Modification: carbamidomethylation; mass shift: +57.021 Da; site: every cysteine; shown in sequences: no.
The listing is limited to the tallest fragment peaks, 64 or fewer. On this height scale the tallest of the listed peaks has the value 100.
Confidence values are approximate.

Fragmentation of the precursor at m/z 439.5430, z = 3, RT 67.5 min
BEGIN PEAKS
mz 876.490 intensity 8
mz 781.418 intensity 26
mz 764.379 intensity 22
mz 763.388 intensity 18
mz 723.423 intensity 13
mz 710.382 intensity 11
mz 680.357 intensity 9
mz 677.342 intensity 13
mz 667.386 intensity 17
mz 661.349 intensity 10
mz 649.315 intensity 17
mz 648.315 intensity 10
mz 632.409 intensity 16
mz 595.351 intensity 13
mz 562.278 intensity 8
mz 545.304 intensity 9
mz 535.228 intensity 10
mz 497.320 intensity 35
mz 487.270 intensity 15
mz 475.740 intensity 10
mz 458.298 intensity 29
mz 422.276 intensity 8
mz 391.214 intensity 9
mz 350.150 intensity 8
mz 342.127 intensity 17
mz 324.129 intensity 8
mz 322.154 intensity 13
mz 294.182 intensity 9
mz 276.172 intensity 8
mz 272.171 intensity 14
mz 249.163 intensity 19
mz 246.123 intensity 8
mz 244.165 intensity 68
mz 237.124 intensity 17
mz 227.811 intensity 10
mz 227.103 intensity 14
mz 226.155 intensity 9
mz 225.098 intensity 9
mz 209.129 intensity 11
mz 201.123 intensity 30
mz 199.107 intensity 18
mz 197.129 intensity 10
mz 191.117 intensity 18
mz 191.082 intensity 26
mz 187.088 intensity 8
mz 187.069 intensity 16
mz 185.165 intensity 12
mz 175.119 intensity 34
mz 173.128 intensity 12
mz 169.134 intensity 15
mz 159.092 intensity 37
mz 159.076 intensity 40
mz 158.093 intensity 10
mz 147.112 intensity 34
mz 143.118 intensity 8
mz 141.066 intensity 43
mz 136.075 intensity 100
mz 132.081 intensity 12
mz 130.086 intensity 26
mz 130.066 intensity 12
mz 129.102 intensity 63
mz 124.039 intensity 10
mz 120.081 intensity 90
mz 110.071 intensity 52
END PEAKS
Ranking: {"GEYWADHPTIK": "90%"}
Chemical formula: C61H85N15O18
Mass error: -9.5 ppm
Share of listed intensity explained: 38%
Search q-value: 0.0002
Protein: Probable E3 ubiquitin-protein ligase HERC4 (Herc4, Q6PAV2)
Residues: 960-970
Organism: Mus musculus
Residues the ladder does not order: G1-E2, Y3-W4, P8-I10
Fragment ions: [(136.075, "Imm-Y"), (129.102, "y1-H2O"), (110.071, "Imm-H"), (159.076, "a2"), (159.092, "Imm-W"), (147.112, "y1"), (458.298, "y4"), (130.086, "y1-NH3"), (781.418, "y7"), (764.379, "y7-NH3"), (187.069, "b2"), (595.351, "y5"), (710.382, "y6"), (475.740, "y8-NH3++"), (391.214, "y7++"), (324.129, "int. ADH")]

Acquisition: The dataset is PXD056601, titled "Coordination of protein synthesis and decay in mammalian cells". Sampled organism(s): Mus musculus. Cleavage enzyme: trypsin. Instrument: Orbitrap Exploris 480, HCD.